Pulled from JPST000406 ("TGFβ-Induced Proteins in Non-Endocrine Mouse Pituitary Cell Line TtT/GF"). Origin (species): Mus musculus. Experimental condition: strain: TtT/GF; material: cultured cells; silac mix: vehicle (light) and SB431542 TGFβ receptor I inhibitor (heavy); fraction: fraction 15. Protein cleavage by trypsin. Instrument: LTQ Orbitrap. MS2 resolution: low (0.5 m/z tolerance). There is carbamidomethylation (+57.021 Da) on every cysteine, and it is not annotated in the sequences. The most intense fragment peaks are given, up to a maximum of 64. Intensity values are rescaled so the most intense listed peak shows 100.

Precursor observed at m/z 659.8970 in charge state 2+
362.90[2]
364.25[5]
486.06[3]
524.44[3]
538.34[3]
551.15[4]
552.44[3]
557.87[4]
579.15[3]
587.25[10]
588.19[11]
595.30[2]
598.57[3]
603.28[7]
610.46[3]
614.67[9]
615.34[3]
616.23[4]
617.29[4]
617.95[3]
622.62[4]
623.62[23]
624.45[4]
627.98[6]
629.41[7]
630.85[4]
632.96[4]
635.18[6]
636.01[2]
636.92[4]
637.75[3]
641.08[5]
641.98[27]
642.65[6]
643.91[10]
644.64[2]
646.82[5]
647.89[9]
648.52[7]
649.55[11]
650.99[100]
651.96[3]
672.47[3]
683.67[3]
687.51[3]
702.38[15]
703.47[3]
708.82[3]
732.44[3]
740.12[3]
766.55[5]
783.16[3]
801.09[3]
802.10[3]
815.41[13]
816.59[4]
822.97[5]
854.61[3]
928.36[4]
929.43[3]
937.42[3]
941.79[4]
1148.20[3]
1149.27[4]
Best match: EGGFLLVHTVLK(+6.02) (99%)
Matched intensity: 34%
Bonds covered: 3 of 11
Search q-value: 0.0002
Protein match: Fatty acid synthase (Fasn, P19096)
Observed mass: 1317.779 Da
Order taken from the database: E1-L5, H8-K12
Ions assigned: 486.06 is b(5)-18, 603.28 is y(5), 617.29 is b(6), 650.99 is precursor-18^2, 702.38 is y(6), 703.47 is y(6) iso1, 815.41 is y(7), 816.59 is y(7) iso1